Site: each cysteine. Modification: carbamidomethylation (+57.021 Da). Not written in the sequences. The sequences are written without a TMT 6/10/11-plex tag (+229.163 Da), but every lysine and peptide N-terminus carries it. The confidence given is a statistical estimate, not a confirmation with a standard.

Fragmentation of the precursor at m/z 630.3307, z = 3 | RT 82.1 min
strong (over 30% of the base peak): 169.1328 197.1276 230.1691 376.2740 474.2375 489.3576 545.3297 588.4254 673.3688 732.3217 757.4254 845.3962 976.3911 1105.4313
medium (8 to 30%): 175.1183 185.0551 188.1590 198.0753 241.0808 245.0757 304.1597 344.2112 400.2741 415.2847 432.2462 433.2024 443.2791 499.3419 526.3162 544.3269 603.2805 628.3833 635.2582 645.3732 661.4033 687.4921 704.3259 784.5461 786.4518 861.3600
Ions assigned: int PV-28 169.1328, int PV 197.1276, tag ion 230.1691, int DE 245.0757, y1 376.2740, b2 474.2375, y2 489.3576, y3 588.4254, b3 603.2805, y4 687.4921, a4 704.3259, b4 732.3217, y5 784.5461, b5 861.3600, b6 976.3911, b7 1105.4313
Peptide: EDEEEDEPVVIK 99%
Formula: C76[13C]8H135N15[15N]2O31
Calculated monoisotopic mass: 1887.9719 Da
Mass error: -0.9 ppm
Matched intensity: 58%
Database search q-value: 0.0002
Taxon: Homo sapiens
Order not fixed by the main ion series: E1-D2

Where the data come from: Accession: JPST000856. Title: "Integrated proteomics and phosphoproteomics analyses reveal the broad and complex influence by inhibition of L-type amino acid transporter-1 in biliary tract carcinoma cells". The sample comes from Homo sapiens. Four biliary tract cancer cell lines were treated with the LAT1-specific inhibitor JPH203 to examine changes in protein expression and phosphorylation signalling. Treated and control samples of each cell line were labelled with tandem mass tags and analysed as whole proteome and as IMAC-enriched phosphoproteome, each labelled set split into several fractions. Sample details: strain: KKU-213; material: biliary tract cancer cells; extract: whole proteome. Cleaved with trypsin. The data come from Q Exactive.